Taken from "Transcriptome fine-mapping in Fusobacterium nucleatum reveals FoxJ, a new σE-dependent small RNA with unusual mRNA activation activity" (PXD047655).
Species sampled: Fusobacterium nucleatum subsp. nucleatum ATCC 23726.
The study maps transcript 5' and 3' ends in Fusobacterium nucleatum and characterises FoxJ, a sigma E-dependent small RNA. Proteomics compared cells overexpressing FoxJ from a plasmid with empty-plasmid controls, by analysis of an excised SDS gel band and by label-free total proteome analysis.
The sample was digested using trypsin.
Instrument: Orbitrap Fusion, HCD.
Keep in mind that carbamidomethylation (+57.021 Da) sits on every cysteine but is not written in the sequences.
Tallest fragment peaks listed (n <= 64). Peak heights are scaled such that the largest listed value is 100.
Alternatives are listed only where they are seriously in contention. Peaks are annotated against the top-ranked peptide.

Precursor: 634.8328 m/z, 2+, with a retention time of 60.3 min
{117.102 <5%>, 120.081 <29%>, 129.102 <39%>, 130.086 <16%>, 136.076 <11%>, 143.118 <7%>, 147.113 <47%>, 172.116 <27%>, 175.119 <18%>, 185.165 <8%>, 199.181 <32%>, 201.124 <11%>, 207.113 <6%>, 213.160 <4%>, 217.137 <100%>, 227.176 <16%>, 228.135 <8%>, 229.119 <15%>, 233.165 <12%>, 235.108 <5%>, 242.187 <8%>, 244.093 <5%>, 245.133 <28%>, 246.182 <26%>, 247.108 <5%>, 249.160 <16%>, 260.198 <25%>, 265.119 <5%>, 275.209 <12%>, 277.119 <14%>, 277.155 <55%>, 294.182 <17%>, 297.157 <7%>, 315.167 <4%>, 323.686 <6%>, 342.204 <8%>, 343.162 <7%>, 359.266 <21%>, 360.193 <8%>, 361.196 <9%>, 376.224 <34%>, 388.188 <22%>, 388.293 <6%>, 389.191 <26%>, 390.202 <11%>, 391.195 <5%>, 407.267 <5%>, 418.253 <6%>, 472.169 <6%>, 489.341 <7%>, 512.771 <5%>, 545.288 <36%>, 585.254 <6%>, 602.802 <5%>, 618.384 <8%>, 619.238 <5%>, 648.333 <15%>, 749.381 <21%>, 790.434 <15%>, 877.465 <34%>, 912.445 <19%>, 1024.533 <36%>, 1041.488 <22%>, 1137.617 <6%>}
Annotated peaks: 217.137 (a2), 147.113 (y1), 129.102 (y1-18), 1024.533 (y9), 877.465 (y8), 120.081 (imm. F), 245.133 (b2), 130.086 (y1-17), 790.434 (y7), 275.209 (y2), 618.384 (y5), 489.341 (y4), 388.293 (y3), 1137.617 (y10), 512.771 (y9(2+))
Candidate peptides:
* MLFSGDETLKK (99%)
Mods: none
Formula: C56H93N13O18S
Bonds covered: 9 of 10
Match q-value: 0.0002
Protein match: ABC transporter, ATP-binding protein (HMPREF0397_0640, D5RBQ5)
Taxon: Fusobacterium nucleatum
Order not fixed by the main ion series: G5-D6